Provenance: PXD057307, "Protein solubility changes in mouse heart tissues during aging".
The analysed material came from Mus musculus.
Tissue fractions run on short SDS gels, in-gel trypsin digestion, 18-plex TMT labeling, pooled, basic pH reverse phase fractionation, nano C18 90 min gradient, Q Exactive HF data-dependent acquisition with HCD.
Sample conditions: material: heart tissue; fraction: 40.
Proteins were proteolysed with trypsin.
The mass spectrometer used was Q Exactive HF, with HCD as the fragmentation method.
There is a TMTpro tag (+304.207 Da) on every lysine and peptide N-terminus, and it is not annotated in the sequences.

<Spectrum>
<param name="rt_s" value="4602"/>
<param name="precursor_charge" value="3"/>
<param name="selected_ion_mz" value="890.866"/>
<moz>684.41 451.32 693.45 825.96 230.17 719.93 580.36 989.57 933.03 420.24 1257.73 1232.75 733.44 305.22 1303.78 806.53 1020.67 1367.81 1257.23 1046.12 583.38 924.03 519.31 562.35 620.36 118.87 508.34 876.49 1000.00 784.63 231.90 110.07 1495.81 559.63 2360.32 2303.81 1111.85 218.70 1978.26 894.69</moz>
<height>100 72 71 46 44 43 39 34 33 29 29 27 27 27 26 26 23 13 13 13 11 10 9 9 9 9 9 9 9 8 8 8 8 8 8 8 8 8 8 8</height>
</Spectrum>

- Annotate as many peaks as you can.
  451.32 → y1 +K
580.36 → y2 +E
693.45 → y3 +L
806.53 → y4 +L
1020.67 → y6 +TL
1232.75 → y8 +PD
1303.78 → y9 +A
420.24 → b1 +D
519.31 → b2 +V
620.36 → b3 +T
733.44 → b4 +I
583.38 → b5^2+ +K
1367.81 → b7 +SD
684.41 → b7^2+
719.93 → b8^2+ +A
825.96 → b10^2+ +PD
876.49 → b11^2+ +T
933.03 → b12^2+ +L
989.57 → b13^2+ +L
1046.12 → b14^2+ +L
562.35 → y2-H2O
924.03 → b12-H2O^2+
305.22 → tag ion

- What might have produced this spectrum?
  1) DVTIKSDAPDTLLLEK, probability 0.99

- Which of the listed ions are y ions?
  y1, y2, y3, y4, y6, y8 and y9.

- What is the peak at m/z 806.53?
  The ion at m/z 806.53 is y4, corresponding to the last 4 residues (LLEK), charge 1+.